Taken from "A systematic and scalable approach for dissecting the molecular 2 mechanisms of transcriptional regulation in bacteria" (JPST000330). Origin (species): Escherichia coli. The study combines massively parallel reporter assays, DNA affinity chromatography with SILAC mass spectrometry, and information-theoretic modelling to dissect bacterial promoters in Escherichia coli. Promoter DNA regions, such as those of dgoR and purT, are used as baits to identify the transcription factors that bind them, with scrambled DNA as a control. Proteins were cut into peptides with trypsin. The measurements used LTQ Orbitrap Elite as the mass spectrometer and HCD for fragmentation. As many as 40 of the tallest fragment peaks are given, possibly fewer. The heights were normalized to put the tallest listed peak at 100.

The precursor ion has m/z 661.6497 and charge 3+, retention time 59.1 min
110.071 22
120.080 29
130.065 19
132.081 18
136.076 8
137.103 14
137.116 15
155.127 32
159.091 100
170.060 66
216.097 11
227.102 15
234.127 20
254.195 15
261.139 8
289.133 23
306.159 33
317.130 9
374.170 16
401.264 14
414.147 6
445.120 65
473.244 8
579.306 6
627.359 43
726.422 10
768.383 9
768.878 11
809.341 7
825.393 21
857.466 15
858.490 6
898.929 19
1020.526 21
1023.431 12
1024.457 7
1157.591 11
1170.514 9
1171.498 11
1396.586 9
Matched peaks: 155.127: y1 | 254.195: y2 | 401.264: y3 | 627.359: y5 | 726.422: y6 | 857.466: y7 | 1020.526: y8 | 1157.591: y9 | 579.306: y9^2 | 768.383: y12^2 | 825.393: y13^2 | 898.929: y14^2 | 137.116: y1-H2O | 306.159: a2 | 216.097: internal NT | 227.102: internal PE | 374.170: internal PEF | 110.071: immonium H | 120.080: immonium F | 136.076: immonium Y | 159.091: immonium W | 768.878: y12^2 iso1
Potential peptides:
  WFNTNYHYMVPEFVK(+8) - near certain
Chemical formula: C90[13C]6H127N19[15N]2O23S | Calculated monoisotopic mass: 1981.9276 Da | Explained intensity: 60% | Species: Escherichia coli | Precursor neutral mass: 1981.927 Da | Residues whose order the peaks leave open: T4-Y6, P11-E12